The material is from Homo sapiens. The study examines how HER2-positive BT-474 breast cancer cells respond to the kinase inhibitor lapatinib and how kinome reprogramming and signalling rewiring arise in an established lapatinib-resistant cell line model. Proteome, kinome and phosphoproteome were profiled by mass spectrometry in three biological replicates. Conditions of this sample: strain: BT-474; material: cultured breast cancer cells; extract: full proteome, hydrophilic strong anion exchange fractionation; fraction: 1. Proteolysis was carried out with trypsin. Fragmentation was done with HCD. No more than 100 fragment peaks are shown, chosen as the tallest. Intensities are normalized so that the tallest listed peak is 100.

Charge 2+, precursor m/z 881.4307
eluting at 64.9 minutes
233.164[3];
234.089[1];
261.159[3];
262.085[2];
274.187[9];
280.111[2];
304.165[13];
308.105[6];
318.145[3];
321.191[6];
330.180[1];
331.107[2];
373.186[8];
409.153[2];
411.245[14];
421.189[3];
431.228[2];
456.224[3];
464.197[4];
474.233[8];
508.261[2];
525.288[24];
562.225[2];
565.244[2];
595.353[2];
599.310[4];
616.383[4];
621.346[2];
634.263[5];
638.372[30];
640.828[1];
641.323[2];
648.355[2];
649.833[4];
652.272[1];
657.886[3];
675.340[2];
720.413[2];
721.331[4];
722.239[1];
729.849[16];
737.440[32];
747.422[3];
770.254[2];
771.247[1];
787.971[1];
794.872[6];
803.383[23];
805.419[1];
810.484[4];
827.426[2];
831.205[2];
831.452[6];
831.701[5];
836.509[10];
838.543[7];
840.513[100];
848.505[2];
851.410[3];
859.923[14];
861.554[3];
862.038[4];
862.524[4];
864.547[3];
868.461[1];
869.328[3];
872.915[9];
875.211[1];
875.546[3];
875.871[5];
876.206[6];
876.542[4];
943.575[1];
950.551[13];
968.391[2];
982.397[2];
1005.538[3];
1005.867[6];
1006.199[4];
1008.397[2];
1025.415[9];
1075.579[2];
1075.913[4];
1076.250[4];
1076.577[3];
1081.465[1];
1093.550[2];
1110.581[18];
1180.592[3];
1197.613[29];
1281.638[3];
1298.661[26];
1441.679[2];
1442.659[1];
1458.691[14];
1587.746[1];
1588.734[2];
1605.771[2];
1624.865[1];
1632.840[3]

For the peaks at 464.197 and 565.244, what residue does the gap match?
A difference of 101.047 is observed; it matches threonine (T), residue mass 101.048.

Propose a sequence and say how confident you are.
* (+43.01)-LFC(+57.02)TSC(+57.02)NVVLNHVR	confident

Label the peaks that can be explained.
234.089 = int(C(+57.02)T-CO), 262.085 = int(C(+57.02)T), 274.187 = y2, 280.111 = int(FC(+57.02)-CO), 304.165 = b2, 308.105 = int(FC(+57.02)), 409.153 = int(FC(+57.02)T), 411.245 = y3, 464.197 = b3, 508.261 = y4-NH3, 525.288 = y4, 565.244 = b4, 599.310 = y10^2, 621.346 = y5-NH3, 634.263 = b5-H2O, 638.372 = y5, 640.828 = y11-H2O^2, 641.323 = y11-NH3^2, 649.833 = y11^2, 652.272 = b5, 720.413 = y6-NH3, 721.331 = y12-NH3^2, 729.849 = y12^2, 737.440 = y6, 794.872 = y13-NH3^2, 803.383 = y13^2, 836.509 = y7, 872.915 = parent-NH3^2, 950.551 = y8, 1008.397 = b8-NH3, 1025.415 = b8, 1093.550 = y9-NH3, 1110.581 = y9, 1180.592 = y10-NH3, 1197.613 = y10, 1281.638 = y11-NH3, 1298.661 = y11, 1458.691 = y12, 1587.746 = b13, 1588.734 = y13-NH3, 1605.771 = y13

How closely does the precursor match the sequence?
Referenced to the computed m/z of 881.4298, the error is +1.0 ppm.

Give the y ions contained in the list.
y2, y3, y4, y5, y6, y7, y8, y9, y10, y11, y12 and y13.